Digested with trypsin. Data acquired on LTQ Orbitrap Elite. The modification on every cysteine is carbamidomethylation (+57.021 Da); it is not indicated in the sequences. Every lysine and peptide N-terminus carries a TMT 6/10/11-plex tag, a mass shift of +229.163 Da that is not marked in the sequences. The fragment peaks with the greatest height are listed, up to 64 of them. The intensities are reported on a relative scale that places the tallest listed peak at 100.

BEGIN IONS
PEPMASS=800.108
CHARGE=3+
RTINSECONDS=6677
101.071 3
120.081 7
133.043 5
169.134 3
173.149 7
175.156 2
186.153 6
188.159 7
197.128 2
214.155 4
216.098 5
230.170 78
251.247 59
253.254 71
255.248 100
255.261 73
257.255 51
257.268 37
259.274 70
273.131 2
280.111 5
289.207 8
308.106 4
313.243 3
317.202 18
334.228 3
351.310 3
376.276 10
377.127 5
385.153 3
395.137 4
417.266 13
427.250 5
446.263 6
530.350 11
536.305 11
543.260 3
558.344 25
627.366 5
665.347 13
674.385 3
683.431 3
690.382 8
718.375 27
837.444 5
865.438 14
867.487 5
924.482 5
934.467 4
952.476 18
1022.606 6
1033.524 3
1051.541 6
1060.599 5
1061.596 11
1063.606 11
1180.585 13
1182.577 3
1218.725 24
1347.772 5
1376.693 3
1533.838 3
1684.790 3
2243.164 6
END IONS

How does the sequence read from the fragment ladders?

The precursor appears at m/z 800.108 with charge 3+; its neutral mass is 2397.302 Da.

Take water plus a proton (19.018) as the start and read the y series from the C-terminus:
y1 376.276: +357.258 = K(+229.16)
y2 536.305: +160.029 = C(+57.02)
y3 665.347: +129.042 = E
y4 1022.606: +357.259 = K(+229.16)
y6 1218.725: +196.119 = maybe P + V; order not shown
y7 1347.772: +129.047 = E
Last y ion to whole peptide (MH+): 1050.54 = an open gap

The b ions, taken from the N-terminus, build up from a proton (1.007):
b1 317.202: +316.195 = S with the terminal +229.16
b3 558.344: +241.142 = maybe L/I + Q; order not shown
b4 718.375: +160.031 = C(+57.02)
b5 865.438: +147.063 = F
b6 952.476: +87.038 = S
b7 1051.541: +99.065 = V
b8 1180.585: +129.044 = E

Reading, N- to C-terminus: S[gap 241.142]CFSVE[gap 196.119]KECK (unresolved stretches are given as masses).

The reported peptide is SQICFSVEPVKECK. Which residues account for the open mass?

241.142 = QI (calculated 241.143)
196.119 = PV (calculated 196.121)
The whole peptide comes to 2397.300 Da, against 2397.302 measured.

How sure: confident
Ion assignments: 101.071 (Q immonium); 120.081 (F immonium); 133.043 (C(cam) immonium); 230.170 (whole tag); 289.207 (a1); 317.202 (b1); 376.276 (y1); 377.127 (internal-CFS-H2O); 395.137 (internal-CFS); 417.266 (a2); 427.250 (b2-H2O); 530.350 (a3); 536.305 (y2); 558.344 (b3); 665.347 (y3); 674.385 (y7++); 683.431 (internal-EPVK); 690.382 (a4); 718.375 (b4); 837.444 (a5); 865.438 (b5); 867.487 (b11++); 924.482 (a6); 934.467 (b6-H2O); 952.476 (b6); 1022.606 (y4); 1033.524 (b7-H2O); 1051.541 (b7); 1180.585 (b8); 1218.725 (y6); 1347.772 (y7)